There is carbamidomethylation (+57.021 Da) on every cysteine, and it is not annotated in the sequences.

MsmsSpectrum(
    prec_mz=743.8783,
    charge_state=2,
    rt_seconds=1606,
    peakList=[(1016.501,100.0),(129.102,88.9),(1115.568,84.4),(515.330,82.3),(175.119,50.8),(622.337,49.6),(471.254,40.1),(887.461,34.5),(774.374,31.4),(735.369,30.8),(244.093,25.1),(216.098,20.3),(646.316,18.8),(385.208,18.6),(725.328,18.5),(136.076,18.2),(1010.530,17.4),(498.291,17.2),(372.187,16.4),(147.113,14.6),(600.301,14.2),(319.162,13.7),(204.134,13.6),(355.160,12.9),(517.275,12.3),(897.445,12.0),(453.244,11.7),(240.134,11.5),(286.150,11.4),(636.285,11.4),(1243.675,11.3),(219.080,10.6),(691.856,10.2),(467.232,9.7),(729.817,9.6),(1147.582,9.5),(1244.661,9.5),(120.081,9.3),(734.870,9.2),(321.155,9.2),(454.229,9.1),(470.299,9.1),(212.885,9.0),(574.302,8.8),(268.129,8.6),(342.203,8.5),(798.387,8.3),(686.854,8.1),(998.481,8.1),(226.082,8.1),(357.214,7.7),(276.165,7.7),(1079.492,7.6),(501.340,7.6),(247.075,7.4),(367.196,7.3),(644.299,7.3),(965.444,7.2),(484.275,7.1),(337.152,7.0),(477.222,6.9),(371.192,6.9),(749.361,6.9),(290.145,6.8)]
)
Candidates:
- TTHHLVYPESFR - 90%
Modifications: none; Monoisotopic mass: 1485.7365 Da; Precursor error: +3.8 ppm; Explained intensity: 15%; Protein's organism: Homo sapiens
Peak assignments: 120.081: F immonium | 136.076: Y immonium | 175.119: y1 | 477.222: b4 | 574.302: y9 2+ | 734.870: precursor-H2O 2+ | 735.369: precursor-NH3 2+ | 798.387: y6 | 897.445: y7 | 1010.530: y8 | 1147.582: y9

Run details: The origin of the sample is Homo sapiens. Sample conditions: run type: blank. The protease used was trypsin. The measurements used Q Exactive HF as the mass spectrometer and HCD for fragmentation.